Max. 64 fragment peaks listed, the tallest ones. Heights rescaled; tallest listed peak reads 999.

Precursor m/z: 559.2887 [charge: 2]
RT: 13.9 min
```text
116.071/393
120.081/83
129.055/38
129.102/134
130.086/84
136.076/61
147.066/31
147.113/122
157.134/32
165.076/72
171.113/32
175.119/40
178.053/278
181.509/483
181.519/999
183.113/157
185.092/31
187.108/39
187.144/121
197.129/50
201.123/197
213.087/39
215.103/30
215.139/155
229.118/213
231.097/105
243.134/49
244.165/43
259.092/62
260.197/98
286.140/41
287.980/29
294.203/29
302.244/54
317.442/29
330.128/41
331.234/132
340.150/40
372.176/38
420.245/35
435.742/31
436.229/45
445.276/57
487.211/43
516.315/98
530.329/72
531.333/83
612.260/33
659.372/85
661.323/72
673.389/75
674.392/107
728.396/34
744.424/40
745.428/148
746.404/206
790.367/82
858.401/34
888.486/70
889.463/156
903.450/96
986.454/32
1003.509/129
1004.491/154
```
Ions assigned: b2 = 229.12, y7 = 746.40, a2 = 201.12, y8 = 889.46, y9 = 1004.49, y1-H2O = 129.10, y3 = 331.23, y1 = 147.11, y2 = 260.20, y1-NH3 = 130.09, y4 = 445.28, y8-H2O(2+) = 436.23, internal-DE(me)A = 330.13, b3 = 372.18, y7-H2O = 728.40
Leading candidate: LDE(me)AE(me)SNALK [90%]
Mods: methylation on E3 and methylation on E5
Molecular formula: C47H80N12O19
Monoisotopic mass: 1116.5663 Da
Mass error: -3.1 ppm
Matched intensity: 25%
Bonds covered: 7 of 9
Neutral mass: 1116.563 Da

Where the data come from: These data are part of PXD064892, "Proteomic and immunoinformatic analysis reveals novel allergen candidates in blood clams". Lyophilized clam soft tissue; 2D gel spots excised, Coomassie stained, in-gel trypsin digested, C18 StageTip desalted; nanoLC (EASY-nLC 1000, C18) coupled to Q Exactive HF MS/MS. In-solution S-Trap digests run on Orbitrap Exploris 240. Enzyme: trypsin. Instrument = Orbitrap Exploris 240.